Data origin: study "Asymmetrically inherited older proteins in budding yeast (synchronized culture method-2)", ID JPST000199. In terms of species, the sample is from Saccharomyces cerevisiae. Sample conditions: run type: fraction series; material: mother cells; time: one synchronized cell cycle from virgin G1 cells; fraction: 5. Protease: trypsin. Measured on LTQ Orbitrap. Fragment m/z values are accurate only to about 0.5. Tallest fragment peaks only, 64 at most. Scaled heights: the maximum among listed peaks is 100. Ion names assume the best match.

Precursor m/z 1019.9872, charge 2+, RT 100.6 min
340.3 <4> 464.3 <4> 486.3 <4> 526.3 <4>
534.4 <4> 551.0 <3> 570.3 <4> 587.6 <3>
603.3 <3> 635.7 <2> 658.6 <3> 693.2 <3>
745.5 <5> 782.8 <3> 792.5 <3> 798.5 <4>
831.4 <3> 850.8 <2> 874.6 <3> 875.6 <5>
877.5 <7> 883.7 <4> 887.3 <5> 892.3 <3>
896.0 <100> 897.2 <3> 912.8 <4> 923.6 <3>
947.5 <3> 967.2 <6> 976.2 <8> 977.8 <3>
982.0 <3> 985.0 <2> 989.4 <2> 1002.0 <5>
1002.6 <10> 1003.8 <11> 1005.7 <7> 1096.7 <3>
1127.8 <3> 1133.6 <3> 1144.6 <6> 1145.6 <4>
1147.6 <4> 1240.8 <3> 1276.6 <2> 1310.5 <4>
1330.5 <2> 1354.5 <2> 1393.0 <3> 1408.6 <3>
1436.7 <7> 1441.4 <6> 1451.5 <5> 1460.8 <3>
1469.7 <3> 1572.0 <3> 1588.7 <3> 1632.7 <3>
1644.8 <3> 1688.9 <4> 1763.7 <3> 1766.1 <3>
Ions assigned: 464.3 -> y4+, 877.5 -> y7+ +WQV, 1147.6 -> y10+ +NGV, 1276.6 -> y11+ +E, 1436.7 -> y12+ +C[+57.0215], 896.0 -> y15++ +PEQ, 603.3 -> b5+, 892.3 -> b7+ +C[+57.0215]E, 989.4 -> b8-NH3+, 1144.6 -> b10-H2O+, 1330.5 -> b11-H2O+
Candidate: FTPEQC[+57.0215]ENGVWQVIGFK
Confidence: very high
Modified residues: carbamidomethylation on C6 | Formula: C93H135N23O27S | Error: -1.0 ppm | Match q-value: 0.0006 | Residues the ladder does not order: F1-T2, P3-Q5, N8-V10, W11-V13, I14-K17